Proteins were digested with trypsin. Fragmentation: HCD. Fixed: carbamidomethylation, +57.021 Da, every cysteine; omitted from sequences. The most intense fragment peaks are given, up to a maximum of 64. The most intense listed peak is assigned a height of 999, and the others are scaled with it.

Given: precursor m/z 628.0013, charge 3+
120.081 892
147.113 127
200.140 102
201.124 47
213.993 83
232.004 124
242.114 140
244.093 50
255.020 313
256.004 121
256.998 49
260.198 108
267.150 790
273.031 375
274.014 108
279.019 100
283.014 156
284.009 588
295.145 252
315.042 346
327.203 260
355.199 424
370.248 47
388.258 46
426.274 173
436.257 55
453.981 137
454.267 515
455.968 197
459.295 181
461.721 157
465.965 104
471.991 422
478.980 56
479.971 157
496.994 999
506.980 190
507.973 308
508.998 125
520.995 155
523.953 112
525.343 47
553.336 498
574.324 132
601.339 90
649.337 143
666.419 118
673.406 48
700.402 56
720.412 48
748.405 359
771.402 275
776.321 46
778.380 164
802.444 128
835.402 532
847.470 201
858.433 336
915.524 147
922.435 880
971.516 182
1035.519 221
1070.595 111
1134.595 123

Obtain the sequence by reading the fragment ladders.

With m/z 628.0013 and charge 3+, the precursor has a neutral mass of 1880.982 Da.

y fragments, read from the C-terminus, starting with one water and one proton (19.018):
y1 147.113: +128.095 = K
y2 260.198: +113.085 = L/I
y3 388.258: +128.060 = Q
y4 459.295: +71.037 = A
y5 574.324: +115.029 = D
y7 778.380: +204.056 = a gap, perhaps G + M(+15.99)
y8 835.402: +57.022 = G
y9 922.435: +87.033 = S
y10 1035.519: +113.084 = L/I
y11 1134.595: +99.076 = V
End of the y ladder to MH+: 747.39 = unidentified residues

b ladder from the N-terminus, baseline proton = 1.007:
b2 295.145: +294.138 = tentatively F + F
b ion 649.337: +354.192 = unidentified residues
b ion 748.405: +99.068 = V
b ion 847.470: +99.065 = V

These singly charged ions give only part of the sequence: <294.138><354.192>VVLSG<204.056>DAQLK. L stands for leucine or isoleucine, which have the same mass.

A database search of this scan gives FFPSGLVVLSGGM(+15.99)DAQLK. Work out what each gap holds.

The gap of 294.138 is FF, calculated 294.137.
The gap of 354.192 is PSGL, calculated 354.190.
The gap of 204.056 is GM(+15.99), calculated 204.057.
The whole peptide comes to 1880.971 Da, against 1880.982 measured.

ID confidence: 99%
Fragment ions:
  120.081 imm. F
  922.435 y_9+
  267.150 a_2+
  835.402 y_8+
  454.267 int PSGLV
  553.336 int PSGLVV
  355.199 int PSGL
  748.405 b_7+
  858.433 y_9-CH4SO+
  771.402 y_8-CH4SO+
  295.145 b_2+
  1035.519 y_10+
  847.470 b_8+
  971.516 y_10-CH4SO+
  459.295 y_4+
  778.380 y_7+
  461.721 y_9++
  649.337 b_6+
  242.114 int PSG
  574.324 y_5+
  147.113 y_1+
  1134.595 y_11+
  1070.595 y_11-CH4SO+
  260.198 y_2+
  720.412 a_7+
  370.248 y_3-H2O+
  388.258 y_3+